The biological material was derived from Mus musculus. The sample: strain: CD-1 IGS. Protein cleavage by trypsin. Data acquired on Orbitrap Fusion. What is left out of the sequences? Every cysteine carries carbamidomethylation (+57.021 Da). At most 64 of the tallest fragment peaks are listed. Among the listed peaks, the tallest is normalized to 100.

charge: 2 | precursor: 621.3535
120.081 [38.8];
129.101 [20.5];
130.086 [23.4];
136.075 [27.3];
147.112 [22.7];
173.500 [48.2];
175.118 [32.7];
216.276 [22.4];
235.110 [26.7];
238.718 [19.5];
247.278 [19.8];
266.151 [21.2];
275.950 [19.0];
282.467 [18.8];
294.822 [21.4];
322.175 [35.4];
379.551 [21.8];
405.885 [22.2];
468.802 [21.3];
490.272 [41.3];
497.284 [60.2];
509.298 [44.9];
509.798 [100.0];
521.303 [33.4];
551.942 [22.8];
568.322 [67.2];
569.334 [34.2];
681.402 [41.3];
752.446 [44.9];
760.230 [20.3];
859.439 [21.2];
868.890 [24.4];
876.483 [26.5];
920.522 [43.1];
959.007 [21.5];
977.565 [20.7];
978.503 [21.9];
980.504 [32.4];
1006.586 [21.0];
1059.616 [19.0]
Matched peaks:
* 568.322 = y6
* 497.284 = y5
* 752.446 = y8
* 509.298 = y11^2
* 920.522 = y10
* 681.402 = y7
* 490.272 = b5
* 322.175 = b3
* 175.118 = y1
* 266.151 = int(PPA)
Best hit: [-17.0265]-QLPPAALAPGAPR
Confidence in the match: 99%
PTMs: cyclisation to pyroglutamate on the N-terminus
Intensity explained: 35%
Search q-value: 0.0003
Source protein: Constitutive coactivator of PPAR-gamma-like protein 2 (Fam120c, Q8C3F2)
Organism: Mus musculus
Precursor neutral mass: 1240.692 Da